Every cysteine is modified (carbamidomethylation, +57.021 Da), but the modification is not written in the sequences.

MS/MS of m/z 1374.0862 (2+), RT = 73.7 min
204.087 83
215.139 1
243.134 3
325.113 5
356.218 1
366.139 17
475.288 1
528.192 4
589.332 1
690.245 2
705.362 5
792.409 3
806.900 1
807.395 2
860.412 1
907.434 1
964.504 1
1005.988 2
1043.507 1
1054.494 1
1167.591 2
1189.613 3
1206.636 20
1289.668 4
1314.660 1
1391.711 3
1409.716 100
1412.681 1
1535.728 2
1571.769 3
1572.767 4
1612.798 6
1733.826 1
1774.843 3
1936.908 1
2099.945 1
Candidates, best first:
1. LELFDN(+1540.53)QSIK | 90%
Modified residues: an N-glycan of composition HexNAc2Hex7 on N6; Chemical formula: C112H183N15O63; Calculated mass: 2746.1577 Da; Explained intensity: 86%; Bond coverage: 5 of 9; Protein match: Vitellogenin (NEMVEDRAFT_v1g205229, A7S177); Residues: 1327-1336; Precursor neutral mass: 2746.158 Da; Residues the ladder does not order: L1-E2, F4-D5, S8-K10
Marked peaks:
204.087 83 HexNAc
215.139 1 a2
243.134 3 b2
325.113 5 ?
356.218 1 b3
366.139 17 HexHexNAc
475.288 1 y4
528.192 4 Hex2HexNAc
589.332 1 y5
690.245 2 ?
705.362 5 Y1++
792.409 3 ?
806.900 1 Y2++
807.395 2 Y2++ isotope
860.412 1 b7
907.434 1 ?
964.504 1 y8
1005.988 2 ?
1043.507 1 b9-NH3
1054.494 1 ?
1167.591 2 ?
1189.613 3 ?
1206.636 20 Y0
1289.668 4 ?
1314.660 1 ?
1391.711 3 ?
1409.716 100 Y1
1412.681 1 ?
1535.728 2 ?
1571.769 3 ?
1572.767 4 ?
1612.798 6 Y2
1733.826 1 ?
1774.843 3 Y3
1936.908 1 Y4
2099.945 1 ?

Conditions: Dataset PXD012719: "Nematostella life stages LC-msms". Derived from Nematostella vectensis. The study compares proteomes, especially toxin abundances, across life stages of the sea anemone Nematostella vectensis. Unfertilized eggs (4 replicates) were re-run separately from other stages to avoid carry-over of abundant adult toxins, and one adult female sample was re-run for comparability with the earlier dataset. Proteolysis: trypsin. Fragmentation was carried out by HCD, with Q Exactive as the instrument.